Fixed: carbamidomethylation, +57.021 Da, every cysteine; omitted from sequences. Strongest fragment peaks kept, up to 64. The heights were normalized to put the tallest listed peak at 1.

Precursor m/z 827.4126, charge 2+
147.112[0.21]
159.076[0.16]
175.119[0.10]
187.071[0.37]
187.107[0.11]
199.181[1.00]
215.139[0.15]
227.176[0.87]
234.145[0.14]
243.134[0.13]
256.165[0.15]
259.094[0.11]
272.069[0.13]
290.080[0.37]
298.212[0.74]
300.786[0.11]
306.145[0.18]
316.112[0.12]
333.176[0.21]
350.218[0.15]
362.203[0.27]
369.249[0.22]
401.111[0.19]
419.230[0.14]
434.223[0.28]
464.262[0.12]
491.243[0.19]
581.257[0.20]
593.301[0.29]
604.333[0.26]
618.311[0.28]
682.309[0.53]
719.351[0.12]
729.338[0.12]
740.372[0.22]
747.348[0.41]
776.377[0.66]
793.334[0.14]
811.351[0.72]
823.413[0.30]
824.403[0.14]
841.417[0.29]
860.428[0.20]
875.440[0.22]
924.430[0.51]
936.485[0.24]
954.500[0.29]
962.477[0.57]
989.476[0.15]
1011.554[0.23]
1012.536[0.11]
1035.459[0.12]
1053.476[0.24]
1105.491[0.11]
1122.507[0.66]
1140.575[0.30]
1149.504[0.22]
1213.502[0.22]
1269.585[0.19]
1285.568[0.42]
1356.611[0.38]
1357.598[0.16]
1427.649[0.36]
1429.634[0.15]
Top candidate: LIAAYCSVGDIEGASK
Reliability: 99%
Mods: only the fixed ones
Theoretical neutral mass: 1652.8080 Da
Precursor error: +1.6 ppm
Bond coverage: 13 of 15
From protein: Leucine-rich PPR motif-containing protein, mitochondrial (Lrpprc, Q5SGE0)
Residues: 202-217
Protein's organism: Rattus norvegicus
Neutral mass: 1652.811 Da
Marked peaks:
y1	147.112
internal AS	159.076
internal EG	187.071
internal SV	187.107
a2	199.181
internal IE-CO	215.139
b2	227.176
y2	234.145
internal IE	243.134
internal IAA	256.165
b3	298.212
internal AAY	306.145
y4	362.203
b4	369.249
internal IAAY	419.230
y5	491.243
y6	604.333
y7	719.351
y8	776.377
b8-H2O	860.428
y9	875.440
y10	962.477
y11-NH3	1105.491
y11	1122.507
y12	1285.568
y13	1356.611
y14	1427.649
Looks chimeric with: VIHNEFTLGEECELETM(ox)TGEK (3+, m/z 828.04): y3 333.176, b3 350.218, y4 434.223, b4 464.262, y5 581.257, b5 593.301, y6 682.309, b6 740.372, y7 811.351, b7 841.417, y8 924.430, b8 954.500, y9 1053.476, y10 1213.502, b12 1429.634

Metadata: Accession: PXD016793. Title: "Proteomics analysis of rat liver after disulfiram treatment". The specimen is from Rattus norvegicus. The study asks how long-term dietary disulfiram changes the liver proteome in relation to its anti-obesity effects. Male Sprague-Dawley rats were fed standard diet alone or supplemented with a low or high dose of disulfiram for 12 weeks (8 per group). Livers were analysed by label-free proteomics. Recorded for this sample: strain: Sprague-Dawley; material: liver; treatment: none (standard diet alone); dose: 0 mg/kg body weight; medium: standard diet; time: 12 weeks. Proteins were digested with trypsin. Instrument: Q Exactive; fragmentation: HCD.